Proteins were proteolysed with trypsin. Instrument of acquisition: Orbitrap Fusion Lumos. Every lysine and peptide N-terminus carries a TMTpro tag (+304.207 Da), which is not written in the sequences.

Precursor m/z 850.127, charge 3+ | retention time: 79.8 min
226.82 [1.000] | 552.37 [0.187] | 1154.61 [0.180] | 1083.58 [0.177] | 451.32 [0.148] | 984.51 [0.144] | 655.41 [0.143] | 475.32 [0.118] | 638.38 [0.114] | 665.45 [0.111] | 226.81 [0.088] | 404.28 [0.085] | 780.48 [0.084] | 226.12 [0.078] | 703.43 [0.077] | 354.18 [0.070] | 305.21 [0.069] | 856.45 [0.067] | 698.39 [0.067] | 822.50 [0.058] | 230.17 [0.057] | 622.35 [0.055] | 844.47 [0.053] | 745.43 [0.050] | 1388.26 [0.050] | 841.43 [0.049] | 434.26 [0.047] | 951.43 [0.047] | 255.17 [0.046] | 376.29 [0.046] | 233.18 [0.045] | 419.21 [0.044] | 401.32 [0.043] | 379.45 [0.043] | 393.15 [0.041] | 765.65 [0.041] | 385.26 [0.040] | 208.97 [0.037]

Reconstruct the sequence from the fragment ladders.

Neutral mass 2547.359 Da (precursor m/z 850.127, 3+).

The y series goes from the C-terminus, and its starting value is water plus a proton (19.018):
y1 451.32: +432.30 = K(+304.21)
y2 552.37: +101.05 = T
y3 665.45: +113.08 = L/I
y4 780.48: +115.03 = D
Gap from the last y ion to MH+: 1767.89 = an unread stretch

b-ion series, N-terminus onward, starting at 1.007 (a proton):
b1 404.28: +403.27 = V with the terminal +304.21
b2 475.32: +71.04 = A
b3 638.38: +163.06 = Y
b? 856.45: +218.07 = possibly A + M(+15.99), or M + S
b? 984.51: +128.06 = Q
b? 1083.58: +99.07 = V
b? 1154.61: +71.03 = A

Given the precursor mass, the b ion at 1154.61 and the y ion at 780.48 break bonds that are 614.28 apart: an unread stretch

Putting the steps together: VAY[218.07 Da]QVA[614.28 Da]DLTK. This is not a full sequence. L stands for leucine or isoleucine, which have the same mass.

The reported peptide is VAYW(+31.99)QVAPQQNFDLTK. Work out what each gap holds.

- W(+31.99): calculated 218.069, observed 218.07
- PQQNF: calculated 614.281, observed 614.28
Peptide mass: 2547.362 Da (calculated).

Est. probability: 90%
Marked peaks: 305.21 -> whole tag; 354.18 -> PQQ internal; 376.29 -> a1; 404.28 -> b1; 451.32 -> y1; 475.32 -> b2; 552.37 -> y2; 638.38 -> b3; 665.45 -> y3; 780.48 -> y4; 856.45 -> b4; 984.51 -> b5; 1083.58 -> b6; 1154.61 -> b7